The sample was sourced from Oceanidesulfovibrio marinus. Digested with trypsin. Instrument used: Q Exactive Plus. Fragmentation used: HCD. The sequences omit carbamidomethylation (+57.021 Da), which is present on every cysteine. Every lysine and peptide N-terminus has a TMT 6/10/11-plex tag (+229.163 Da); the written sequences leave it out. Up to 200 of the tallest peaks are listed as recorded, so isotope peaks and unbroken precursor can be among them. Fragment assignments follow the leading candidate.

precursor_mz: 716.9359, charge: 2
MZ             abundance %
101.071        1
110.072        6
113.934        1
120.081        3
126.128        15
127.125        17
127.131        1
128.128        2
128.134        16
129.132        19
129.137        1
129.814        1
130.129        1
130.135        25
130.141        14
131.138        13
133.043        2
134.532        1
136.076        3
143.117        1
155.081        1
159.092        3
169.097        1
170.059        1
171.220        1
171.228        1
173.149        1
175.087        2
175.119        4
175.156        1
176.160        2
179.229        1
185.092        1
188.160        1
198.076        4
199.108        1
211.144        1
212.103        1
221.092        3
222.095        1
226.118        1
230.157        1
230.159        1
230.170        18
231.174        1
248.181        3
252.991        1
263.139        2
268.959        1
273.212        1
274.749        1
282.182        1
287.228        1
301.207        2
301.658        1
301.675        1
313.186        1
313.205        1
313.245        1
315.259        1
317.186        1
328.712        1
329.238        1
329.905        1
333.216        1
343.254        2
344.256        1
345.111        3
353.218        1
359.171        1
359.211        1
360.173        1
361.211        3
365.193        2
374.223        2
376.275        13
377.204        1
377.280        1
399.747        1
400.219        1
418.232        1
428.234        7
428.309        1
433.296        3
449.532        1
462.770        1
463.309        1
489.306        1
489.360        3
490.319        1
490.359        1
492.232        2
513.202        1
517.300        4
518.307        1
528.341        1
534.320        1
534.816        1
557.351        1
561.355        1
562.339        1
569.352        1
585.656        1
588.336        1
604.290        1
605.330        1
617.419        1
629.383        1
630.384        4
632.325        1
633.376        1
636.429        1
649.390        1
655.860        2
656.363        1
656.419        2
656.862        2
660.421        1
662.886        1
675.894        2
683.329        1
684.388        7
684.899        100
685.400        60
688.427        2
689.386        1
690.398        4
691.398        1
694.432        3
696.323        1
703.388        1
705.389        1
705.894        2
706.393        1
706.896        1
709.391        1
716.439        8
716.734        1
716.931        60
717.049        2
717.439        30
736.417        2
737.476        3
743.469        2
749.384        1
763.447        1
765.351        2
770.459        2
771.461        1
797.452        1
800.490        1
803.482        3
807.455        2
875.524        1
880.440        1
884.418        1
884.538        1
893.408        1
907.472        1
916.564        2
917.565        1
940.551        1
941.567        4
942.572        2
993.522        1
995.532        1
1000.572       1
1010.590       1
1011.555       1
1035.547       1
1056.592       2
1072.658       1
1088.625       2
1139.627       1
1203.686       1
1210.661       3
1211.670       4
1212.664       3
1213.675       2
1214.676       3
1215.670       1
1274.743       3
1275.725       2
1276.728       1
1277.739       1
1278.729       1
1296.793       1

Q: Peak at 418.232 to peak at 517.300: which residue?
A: The gap is 99.068, which matches valine (V), residue mass 99.068.

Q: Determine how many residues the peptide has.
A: 10 amino acid residues.

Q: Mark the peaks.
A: y1 = 376.275 | y2 = 433.296 | y3 = 562.339 | y4 = 633.376 | y5 = 690.398 | y6 = 803.482 | y7 = 916.564 | y9 = 1072.658 | b1 = 361.211 | b2 = 418.232 | b3 = 517.300 | b4 = 630.384 | b5 = 743.469 | b6 = 800.490 | b8 = 1000.572 | b2-H2O = 400.219 | a1 = 333.216 | a3 = 489.306 | p^2+ = 716.931 | whole tag = 230.170 | reporter = 126.128 | reporter = 127.125 | reporter = 127.131 | reporter = 128.128 | reporter = 128.134 | reporter = 129.132 | reporter = 129.137 | reporter = 130.129 | reporter = 130.135 | reporter = 130.141 | reporter = 131.138 | whole tag iso1 = 231.174 | y1 iso1 = 377.280 | b3 iso1 = 518.307 | y5 iso1 = 691.398 | y7 iso1 = 917.565

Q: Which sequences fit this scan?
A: MGVLLGAEGK - 99%
Probable second peptide in the scan: M[Oxidation]DGFTFIK (2+, m/z 716.90): y2 = 489.360 | b2 = 492.232 | y3 = 636.429 | b4 = 696.323 | y4 = 737.476 | y5 = 884.538 | y6 = 941.567 | y7 = 1056.592